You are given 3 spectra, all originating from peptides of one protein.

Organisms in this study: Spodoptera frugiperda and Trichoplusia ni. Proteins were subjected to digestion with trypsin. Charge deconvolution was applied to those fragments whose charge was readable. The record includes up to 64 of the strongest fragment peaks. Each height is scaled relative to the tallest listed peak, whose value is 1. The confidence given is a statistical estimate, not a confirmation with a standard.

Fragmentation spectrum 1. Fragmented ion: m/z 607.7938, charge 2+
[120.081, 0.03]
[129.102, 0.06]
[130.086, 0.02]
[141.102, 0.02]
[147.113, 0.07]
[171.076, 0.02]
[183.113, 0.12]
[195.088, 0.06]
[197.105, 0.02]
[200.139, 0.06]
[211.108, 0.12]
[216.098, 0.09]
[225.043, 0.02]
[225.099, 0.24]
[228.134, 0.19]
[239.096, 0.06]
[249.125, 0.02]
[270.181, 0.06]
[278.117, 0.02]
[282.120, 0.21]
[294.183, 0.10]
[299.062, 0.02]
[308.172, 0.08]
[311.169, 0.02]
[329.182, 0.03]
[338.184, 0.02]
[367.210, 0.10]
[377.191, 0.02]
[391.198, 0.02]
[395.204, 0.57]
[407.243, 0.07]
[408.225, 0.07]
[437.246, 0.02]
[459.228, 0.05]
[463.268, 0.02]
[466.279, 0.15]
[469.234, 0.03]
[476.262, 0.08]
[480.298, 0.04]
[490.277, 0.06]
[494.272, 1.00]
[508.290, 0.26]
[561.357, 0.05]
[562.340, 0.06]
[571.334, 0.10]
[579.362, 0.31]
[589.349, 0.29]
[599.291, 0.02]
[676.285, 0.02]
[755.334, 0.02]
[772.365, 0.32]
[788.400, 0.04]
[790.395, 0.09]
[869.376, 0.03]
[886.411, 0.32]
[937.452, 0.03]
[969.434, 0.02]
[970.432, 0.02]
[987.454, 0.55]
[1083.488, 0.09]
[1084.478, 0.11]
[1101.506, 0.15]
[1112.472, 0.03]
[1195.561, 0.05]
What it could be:
- LNTNYNSNFK (very high)
Annotated peaks: y8 at 987.454, y6 at 772.365, y7 at 886.411, b2 at 228.134, y9 at 1101.506, b2-NH3 at 211.108, y9-NH3 at 1084.478, y2 at 294.183, y9-H2O at 1083.488, y3 at 408.225, y1 at 147.113, y1-H2O at 129.102, a2 at 200.139, F immonium at 120.081, y7-NH3 at 869.376, b3 at 329.182, y3-NH3 at 391.198, y6-NH3 at 755.334, y8-NH3 at 970.432, y8-H2O at 969.434, y1-NH3 at 130.086, b3-H2O at 311.169

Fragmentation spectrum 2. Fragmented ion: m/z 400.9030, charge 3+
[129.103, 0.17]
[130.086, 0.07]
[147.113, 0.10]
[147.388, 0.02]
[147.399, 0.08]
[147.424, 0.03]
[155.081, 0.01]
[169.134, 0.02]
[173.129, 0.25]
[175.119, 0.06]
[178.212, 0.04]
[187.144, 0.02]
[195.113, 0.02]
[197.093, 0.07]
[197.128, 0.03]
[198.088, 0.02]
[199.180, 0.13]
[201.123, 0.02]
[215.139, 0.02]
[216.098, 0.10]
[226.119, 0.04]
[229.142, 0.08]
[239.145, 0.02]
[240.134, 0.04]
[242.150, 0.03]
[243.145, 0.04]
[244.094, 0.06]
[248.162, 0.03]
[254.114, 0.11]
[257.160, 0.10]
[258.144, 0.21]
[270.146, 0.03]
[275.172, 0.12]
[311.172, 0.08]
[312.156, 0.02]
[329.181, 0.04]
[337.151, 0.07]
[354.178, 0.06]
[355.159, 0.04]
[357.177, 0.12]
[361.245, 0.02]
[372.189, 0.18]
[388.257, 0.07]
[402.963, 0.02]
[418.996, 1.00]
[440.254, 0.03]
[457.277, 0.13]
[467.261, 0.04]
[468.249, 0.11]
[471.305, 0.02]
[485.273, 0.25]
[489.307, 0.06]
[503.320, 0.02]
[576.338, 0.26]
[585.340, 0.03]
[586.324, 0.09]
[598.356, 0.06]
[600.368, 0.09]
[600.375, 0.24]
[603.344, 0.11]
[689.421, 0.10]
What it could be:
- KNEILNTIQK (very high)
Annotated peaks: b4 at 485.273, y2-NH3 at 258.144, b3 at 372.189, y1-H2O at 129.103, a4 at 457.277, int NEI at 357.177, y2 at 275.172, y5 at 603.344, b4-NH3 at 468.249, y1 at 147.113, y2-H2O at 257.160, y5-NH3 at 586.324, int LNT-H2O at 311.172, y1-NH3 at 130.086, y3 at 388.257, y4 at 489.307, b3-H2O at 354.178, b5 at 598.356, int LNT at 329.181, b4-H2O at 467.261, b3-NH3 at 355.159, b2 at 243.145, b2-NH3 at 226.119, y5-H2O at 585.340

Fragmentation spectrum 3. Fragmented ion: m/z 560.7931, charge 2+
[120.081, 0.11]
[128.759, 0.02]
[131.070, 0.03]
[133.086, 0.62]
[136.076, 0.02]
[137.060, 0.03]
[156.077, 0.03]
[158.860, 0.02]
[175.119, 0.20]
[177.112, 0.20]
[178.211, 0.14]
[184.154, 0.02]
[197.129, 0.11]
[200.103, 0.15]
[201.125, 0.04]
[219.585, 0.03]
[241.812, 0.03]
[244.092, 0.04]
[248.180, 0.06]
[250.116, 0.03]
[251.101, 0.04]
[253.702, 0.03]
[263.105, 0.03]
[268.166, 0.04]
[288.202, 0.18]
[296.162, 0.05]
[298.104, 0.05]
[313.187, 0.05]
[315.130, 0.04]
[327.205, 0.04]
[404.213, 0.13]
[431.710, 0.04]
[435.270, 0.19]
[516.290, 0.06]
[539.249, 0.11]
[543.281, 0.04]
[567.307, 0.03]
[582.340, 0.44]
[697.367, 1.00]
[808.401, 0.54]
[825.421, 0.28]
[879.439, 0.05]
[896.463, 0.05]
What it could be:
- [Gln->pyro-Glu]-QLAQDFFLR (very high)
Annotated peaks: y5 at 697.367, y6-NH3 at 808.401, y4 at 582.340, y6 at 825.421, y1 at 175.119, y3 at 435.270, y2 at 288.202, int AQ at 200.103, y6-H2O++ at 404.213, a2 at 197.129, F immonium at 120.081, b5 at 539.249, y7-NH3 at 879.439, y7 at 896.463, b3 at 296.162, int LAQ at 313.187, a3 at 268.166, int QD at 244.092, int AQD at 315.130

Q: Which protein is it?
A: RNA helicase (LOC113495785, A0A7E5VQB6, Trichoplusia ni).

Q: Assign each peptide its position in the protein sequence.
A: QLAQDFFLR (7-15), LNTNYNSNFK (225-234), KNEILNTIQK (440-449).

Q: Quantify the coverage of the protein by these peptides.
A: The protein has 1265 residues and they cover 29 of them (2%).